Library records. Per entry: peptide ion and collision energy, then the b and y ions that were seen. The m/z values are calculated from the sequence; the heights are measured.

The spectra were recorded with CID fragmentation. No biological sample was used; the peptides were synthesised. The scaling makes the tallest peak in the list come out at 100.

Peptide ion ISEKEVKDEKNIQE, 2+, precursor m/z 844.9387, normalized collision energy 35
  picco 276.119: 3.0 [y2]
  picco 389.203: 2.0 [y3]
  picco 458.261: 4.0 [b4]
  picco 503.246: 3.0 [y4]
  picco 551.791: 1.0 [y9++]
  picco 587.304: 10.0 [b5]
  picco 593.819: 2.0 [b10++]
  picco 631.341: 9.0 [y5]
  picco 650.841: 3.0 [b11++]
  picco 680.359: 10.0 [y11++]
  picco 686.372: 21.0 [b6]
  picco 707.383: 25.0 [b12++]
  picco 744.881: 8.0 [y12++]
  picco 760.384: 18.0 [y6]
  picco 771.412: 100.0 [b13++]
  picco 788.397: 11.0 [y13++]
  picco 814.467: 11.0 [b7]
  picco 875.411: 16.0 [y7]
  picco 929.494: 16.0 [b8]
  picco 1003.505: 22.0 [y8]
  picco 1058.536: 10.0 [b9]
  picco 1102.574: 17.0 [y9]
  picco 1186.631: 13.0 [b10]
  picco 1231.616: 10.0 [y10]
  picco 1300.674: 4.0 [b11]
  picco 1413.758: 25.0 [b12]

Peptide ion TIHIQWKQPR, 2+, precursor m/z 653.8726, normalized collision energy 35
  picco 215.139: 4.5 [b2]
  picco 272.172: 16.4 [y2]
  picco 352.198: 31.3 [b3]
  picco 390.214: 1.5 [b6++]
  picco 400.230: 28.4 [y3]
  picco 421.735: 1.5 [y6++]
  picco 454.261: 1.5 [b7++]
  picco 465.282: 14.9 [b4]
  picco 478.277: 6.0 [y7++]
  picco 518.290: 3.0 [b8++]
  picco 528.325: 20.9 [y4]
  picco 546.807: 100.0 [y8++]
  picco 566.817: 6.0 [b9++]
  picco 593.341: 20.9 [b5]
  picco 603.349: 11.9 [y9++]
  picco 714.405: 32.8 [y5]
  picco 779.420: 13.4 [b6]
  picco 842.463: 62.7 [y6]
  picco 907.515: 17.9 [b7]
  picco 955.547: 34.3 [y7]
  picco 1035.573: 9.0 [b8]
  picco 1092.606: 9.0 [y8]
  picco 1132.626: 4.5 [b9]

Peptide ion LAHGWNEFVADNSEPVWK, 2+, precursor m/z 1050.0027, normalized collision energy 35
  picco 322.187: 3.0 [b3]
  picco 333.192: 5.0 [y2]
  picco 379.209: 2.0 [b4]
  picco 529.313: 40.0 [y4]
  picco 565.288: 7.0 [b5]
  picco 658.356: 2.0 [y5]
  picco 679.331: 6.0 [b6]
  picco 745.388: 6.0 [y6]
  picco 808.374: 14.0 [b7]
  picco 834.376: 1.0 [b15++]
  picco 859.431: 31.0 [y7]
  picco 860.902: 12.0 [y14++]
  picco 883.910: 2.0 [b16++]
  picco 889.413: 3.0 [y15++]
  picco 955.442: 17.0 [b8]
  picco 957.942: 100.0 [y16++]
  picco 974.458: 14.0 [y8]
  picco 976.950: 7.0 [b17++]
  picco 993.461: 8.0 [y17++]
  picco 1054.510: 4.0 [b9]
  picco 1125.548: 14.0 [b10]
  picco 1144.563: 16.0 [y10]
  picco 1240.575: 23.0 [b11]
  picco 1291.632: 19.0 [y11]
  picco 1354.617: 5.0 [b12]
  picco 1420.674: 8.0 [y12]
  picco 1441.650: 4.0 [b13]
  picco 1534.717: 14.0 [y13]
  picco 1570.692: 33.0 [b14]
  picco 1720.797: 7.0 [y14]
  picco 1766.813: 9.0 [b16]
  picco 1777.818: 19.0 [y15]
  picco 1952.893: 2.0 [b17]

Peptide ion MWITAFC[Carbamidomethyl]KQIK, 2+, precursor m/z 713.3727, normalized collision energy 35
  picco 260.197: 2.0 [y2]
  picco 318.127: 44.0 [b2]
  picco 338.694: 2.0 [y5++]
  picco 388.255: 3.0 [y3]
  picco 412.228: 4.0 [y6++]
  picco 431.211: 13.0 [b3]
  picco 447.747: 3.0 [y7++]
  picco 498.271: 11.0 [y8++]
  picco 516.350: 7.0 [y4]
  picco 519.749: 2.0 [b8++]
  picco 532.259: 11.0 [b4]
  picco 554.813: 51.0 [y9++]
  picco 583.778: 7.0 [b9++]
  picco 603.296: 7.0 [b5]
  picco 640.320: 10.0 [b10++]
  picco 647.852: 26.0 [y10++]
  picco 676.381: 22.0 [y5]
  picco 750.364: 6.0 [b6]
  picco 823.449: 53.0 [y6]
  picco 894.487: 38.0 [y7]
  picco 910.395: 3.0 [b7]
  picco 995.534: 100.0 [y8]
  picco 1038.490: 6.0 [b8]
  picco 1108.618: 48.0 [y9]
  picco 1166.549: 11.0 [b9]
  picco 1279.633: 21.0 [b10]
  picco 1294.698: 1.0 [y10]

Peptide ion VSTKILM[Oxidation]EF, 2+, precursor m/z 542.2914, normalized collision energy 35
  picco 166.086: 79.2 [y1]
  picco 187.108: 20.8 [b2]
  picco 295.129: 16.7 [y2]
  picco 395.231: 8.3 [b7++]
  picco 416.250: 95.8 [b4]
  picco 442.164: 58.3 [y3]
  picco 459.752: 100.0 [b8++]
  picco 492.757: 8.3 [y8++]
  picco 529.334: 12.5 [b5]
  picco 555.248: 8.3 [y4]
  picco 642.419: 45.8 [b6]
  picco 668.332: 16.7 [y5]
  picco 789.454: 62.5 [b7]
  picco 796.427: 4.2 [y6]
  picco 897.475: 20.8 [y7]
  picco 918.496: 58.3 [b8]
  picco 984.507: 8.3 [y8]

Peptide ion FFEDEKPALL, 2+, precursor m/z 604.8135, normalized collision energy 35
  picco 245.186: 7.0 [y2]
  picco 295.144: 39.0 [b2]
  picco 413.276: 12.0 [y4]
  picco 424.187: 13.0 [b3]
  picco 457.745: 4.0 [y8++]
  picco 482.724: 5.0 [b8++]
  picco 531.279: 12.0 [y9++]
  picco 539.214: 31.0 [b4]
  picco 541.371: 21.0 [y5]
  picco 668.256: 23.0 [b5]
  picco 670.413: 19.0 [y6]
  picco 785.440: 44.0 [y7]
  picco 796.351: 8.0 [b6]
  picco 914.483: 100.0 [y8]
  picco 964.441: 11.0 [b8]
  picco 1061.551: 4.0 [y9]
  picco 1077.525: 14.0 [b9]

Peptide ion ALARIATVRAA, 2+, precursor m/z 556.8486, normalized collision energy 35
  picco 161.092: 2.0 [y2]
  picco 185.128: 7.0 [b2]
  picco 256.166: 3.0 [b3]
  picco 317.193: 4.0 [y3]
  picco 349.221: 1.0 [b7++]
  picco 398.756: 2.0 [b8++]
  picco 412.267: 17.0 [b4]
  picco 416.262: 8.0 [y4]
  picco 429.269: 6.0 [y8++]
  picco 464.788: 11.0 [y9++]
  picco 476.806: 94.0 [b9++]
  picco 512.325: 31.0 [b10++]
  picco 517.309: 22.0 [y5]
  picco 521.330: 100.0 [y10++]
  picco 525.351: 13.0 [b5]
  picco 588.346: 47.0 [y6]
  picco 596.388: 15.0 [b6]
  picco 697.436: 16.0 [b7]
  picco 701.430: 44.0 [y7]
  picco 796.504: 24.0 [b8]
  picco 952.605: 5.0 [b9]
  picco 1023.642: 2.0 [b10]

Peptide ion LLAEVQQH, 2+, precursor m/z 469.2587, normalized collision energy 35
  picco 156.077: 7.0 [y1]
  picco 227.175: 34.0 [b2]
  picco 284.135: 2.0 [y2]
  picco 298.213: 8.0 [b3]
  picco 356.175: 9.0 [y6++]
  picco 412.194: 16.0 [y3]
  picco 427.255: 8.0 [b4]
  picco 511.262: 17.0 [y4]
  picco 526.324: 7.0 [b5]
  picco 640.305: 19.0 [y5]
  picco 654.382: 2.0 [b6]
  picco 711.342: 100.0 [y6]
  picco 782.441: 4.0 [b7]
  picco 824.426: 3.0 [y7]

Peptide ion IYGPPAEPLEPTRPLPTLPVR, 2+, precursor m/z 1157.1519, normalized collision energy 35
  picco 371.240: 3.0 [y3]
  picco 484.324: 2.0 [y4]
  picco 585.372: 1.0 [y5]
  picco 599.319: 2.0 [b6]
  picco 623.885: 19.0 [y11++]
  picco 682.425: 7.0 [y6]
  picco 688.406: 2.0 [y12++]
  picco 728.361: 6.0 [b7]
  picco 744.948: 1.0 [y13++]
  picco 793.475: 100.0 [y14++]
  picco 795.509: 3.0 [y7]
  picco 825.414: 1.0 [b8]
  picco 857.996: 5.0 [y15++]
  picco 892.561: 25.0 [y8]
  picco 893.515: 8.0 [y16++]
  picco 915.493: 1.0 [b17++]
  picco 938.498: 3.0 [b9]
  picco 942.041: 3.0 [y17++]
  picco 990.568: 22.0 [y18++]
  picco 1019.078: 26.0 [y19++]
  picco 1020.562: 2.0 [b19++]
  picco 1048.663: 3.0 [y9]
  picco 1067.541: 10.0 [b10]
  picco 1070.096: 1.0 [b20++]
  picco 1100.610: 6.0 [y20++]
  picco 1246.763: 25.0 [y11]
  picco 1265.641: 2.0 [b12]
  picco 1375.806: 1.0 [y12]
  picco 1421.742: 9.0 [b13]
  picco 1585.942: 5.0 [y14]
  picco 1631.879: 4.0 [b15]
  picco 1829.980: 2.0 [b17]
  picco 1943.064: 4.0 [b18]

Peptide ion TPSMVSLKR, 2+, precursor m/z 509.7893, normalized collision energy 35
  picco 175.119: 10.8 [y1]
  picco 199.108: 12.2 [b2]
  picco 286.140: 5.4 [b3]
  picco 303.214: 5.4 [y2]
  picco 367.223: 5.4 [y6++]
  picco 410.739: 60.8 [y7++]
  picco 416.298: 8.1 [y3]
  picco 417.180: 9.5 [b4]
  picco 422.733: 1.4 [b8++]
  picco 459.265: 100.0 [y8++]
  picco 503.330: 50.0 [y4]
  picco 516.249: 2.7 [b5]
  picco 602.398: 52.7 [y5]
  picco 603.281: 14.9 [b6]
  picco 716.365: 2.7 [b7]
  picco 733.439: 27.0 [y6]
  picco 820.471: 48.7 [y7]
  picco 844.460: 5.4 [b8]
  picco 917.524: 2.7 [y8]

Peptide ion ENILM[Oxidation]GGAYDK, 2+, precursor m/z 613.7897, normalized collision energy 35
  picco 244.093: 12.0 [b2]
  picco 262.140: 22.0 [y2]
  picco 357.177: 12.0 [b3]
  picco 425.203: 32.0 [y3]
  picco 435.705: 24.0 [y8++]
  picco 470.261: 6.0 [b4]
  picco 492.247: 14.0 [y9++]
  picco 496.240: 13.0 [y4]
  picco 549.268: 2.0 [y10++]
  picco 553.262: 14.0 [y5]
  picco 617.296: 4.0 [b5]
  picco 674.318: 1.0 [b6]
  picco 731.339: 1.0 [b7]
  picco 757.319: 100.0 [y7]
  picco 802.376: 4.0 [b8]
  picco 870.403: 69.0 [y8]
  picco 965.440: 5.0 [b9]
  picco 983.487: 15.0 [y9]
  picco 1080.467: 4.0 [b10]

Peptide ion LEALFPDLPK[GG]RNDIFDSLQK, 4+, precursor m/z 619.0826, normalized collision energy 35
  picco 243.134: 8.0 [b2]
  picco 314.171: 3.0 [b3]
  picco 427.255: 1.0 [b4]
  picco 475.287: 2.0 [y4]
  picco 525.614: 10.0 [y12+++]
  picco 563.309: 22.0 [y13+++]
  picco 574.324: 4.0 [b5]
  picco 590.314: 2.0 [y5]
  picco 628.672: 2.0 [b15+++]
  picco 634.002: 32.0 [y15+++]
  picco 683.025: 41.0 [y16+++]
  picco 737.383: 5.0 [y6]
  picco 739.392: 2.0 [y11++]
  picco 744.399: 100.0 [y18+++]
  picco 786.403: 4.0 [b7]
  picco 787.918: 30.0 [y12++]
  picco 844.460: 1.0 [y13++]
  picco 850.467: 1.0 [y7]
  picco 901.973: 2.0 [y14++]
  picco 1024.034: 4.0 [y16++]